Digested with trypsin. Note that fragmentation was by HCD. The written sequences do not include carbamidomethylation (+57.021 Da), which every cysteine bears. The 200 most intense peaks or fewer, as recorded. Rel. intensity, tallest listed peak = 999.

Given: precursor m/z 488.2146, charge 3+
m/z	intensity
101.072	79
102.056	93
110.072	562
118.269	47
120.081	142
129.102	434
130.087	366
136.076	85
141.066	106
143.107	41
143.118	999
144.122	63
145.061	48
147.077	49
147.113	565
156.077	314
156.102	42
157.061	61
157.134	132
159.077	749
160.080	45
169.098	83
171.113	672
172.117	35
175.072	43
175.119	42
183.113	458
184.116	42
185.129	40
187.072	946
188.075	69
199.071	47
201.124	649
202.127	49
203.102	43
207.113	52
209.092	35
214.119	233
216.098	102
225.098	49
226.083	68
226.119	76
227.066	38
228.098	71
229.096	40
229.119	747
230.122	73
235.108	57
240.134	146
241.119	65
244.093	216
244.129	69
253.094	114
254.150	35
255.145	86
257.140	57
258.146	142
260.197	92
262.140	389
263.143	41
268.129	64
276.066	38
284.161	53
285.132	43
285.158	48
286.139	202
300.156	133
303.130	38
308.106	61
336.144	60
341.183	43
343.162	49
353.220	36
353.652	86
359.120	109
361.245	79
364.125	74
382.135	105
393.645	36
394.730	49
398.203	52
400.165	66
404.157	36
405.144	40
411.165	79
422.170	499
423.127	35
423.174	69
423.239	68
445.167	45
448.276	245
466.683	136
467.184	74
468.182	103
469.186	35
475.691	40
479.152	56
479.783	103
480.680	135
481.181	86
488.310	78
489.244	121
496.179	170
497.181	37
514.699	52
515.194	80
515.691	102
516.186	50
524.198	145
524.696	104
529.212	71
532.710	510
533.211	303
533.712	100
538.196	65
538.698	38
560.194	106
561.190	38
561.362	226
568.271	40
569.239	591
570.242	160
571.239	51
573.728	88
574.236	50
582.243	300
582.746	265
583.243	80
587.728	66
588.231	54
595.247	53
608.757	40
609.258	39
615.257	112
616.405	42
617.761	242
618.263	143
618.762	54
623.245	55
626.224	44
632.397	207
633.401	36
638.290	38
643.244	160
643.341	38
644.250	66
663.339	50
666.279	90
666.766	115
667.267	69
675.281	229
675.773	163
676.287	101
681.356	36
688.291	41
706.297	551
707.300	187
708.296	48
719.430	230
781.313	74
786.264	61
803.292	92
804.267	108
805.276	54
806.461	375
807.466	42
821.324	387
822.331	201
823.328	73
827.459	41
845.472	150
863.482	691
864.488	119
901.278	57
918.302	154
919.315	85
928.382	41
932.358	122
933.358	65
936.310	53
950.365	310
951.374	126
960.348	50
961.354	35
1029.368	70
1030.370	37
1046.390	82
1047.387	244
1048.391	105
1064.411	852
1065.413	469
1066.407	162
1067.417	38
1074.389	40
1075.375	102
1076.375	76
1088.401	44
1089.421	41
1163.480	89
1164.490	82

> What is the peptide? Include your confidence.
IDAVNEDHFCDK
Posterior probability: 99%

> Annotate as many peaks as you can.
102.056  imm(E)
110.072  imm(H)
120.081  imm(F)
129.102  y1-H2O
130.087  y1-NH3
147.113  y1
159.077  DA-CO internal
160.080  DA-CO internal 13C
187.072  DA internal
188.075  DA internal 13C
201.124  a2
202.127  a2 13C
214.119  VN internal
216.098  NE-CO internal
225.098  DH-CO internal
226.083  NE-H2O internal
229.119  b2
230.122  b2 13C
244.093  NE internal
244.129  y2-H2O
253.094  DH internal
262.140  y2
263.143  y2 13C
276.066  CD internal
285.158  AVN internal
286.139  DAV internal
300.156  b3
308.106  FC internal
343.162  VNE internal
353.652  y5++
359.120  NED internal
364.125  EDH-H2O internal
382.135  EDH internal
400.165  DHF internal
404.157  y3-H2O
405.144  y3-NH3
411.165  y6++
422.170  y3
423.174  y3 13C
445.167  HFC internal
466.683  y7-H2O++
467.184  y7-H2O++ 13C
475.691  y7++
496.179  NEDH internal
497.181  NEDH internal 13C
524.198  y8-NH3++
524.696  y8-NH3++ 13C
532.710  y8++
533.211  y8++ 13C
533.712  y8++ 13C2
560.194  DHFC internal
569.239  y4
570.242  y4 13C
573.728  y9-NH3++
582.243  y9++
582.746  y9++ 13C
583.243  y9++ 13C2
608.757  y10-H2O++
609.258  y10-H2O++ 13C
617.761  y10++
618.263  y10++ 13C
618.762  y10++ 13C2
666.766  y11-NH3++
667.267  y11-NH3++ 13C
675.281  y11++
688.291  y5-H2O
706.297  y5
707.300  y5 13C
821.324  y6
822.331  y6 13C
823.328  y6 13C2
932.358  y7-H2O
933.358  y7-H2O 13C
950.365  y7
951.374  y7 13C
1047.387  y8-NH3
1048.391  y8-NH3 13C
1064.411  y8
1065.413  y8 13C
1066.407  y8 13C2
1067.417  y8 13C3
1163.480  y9
1164.490  y9 13C
Another precursor seems to contribute: LGSSAISTIK, 2+, precursor 488.79. Ions: b2 171.113, b3 258.146, y2 260.197, y3 361.245, y4 448.276, y5 561.362, y6 632.397, y7 719.430, y8 806.461, y9 863.482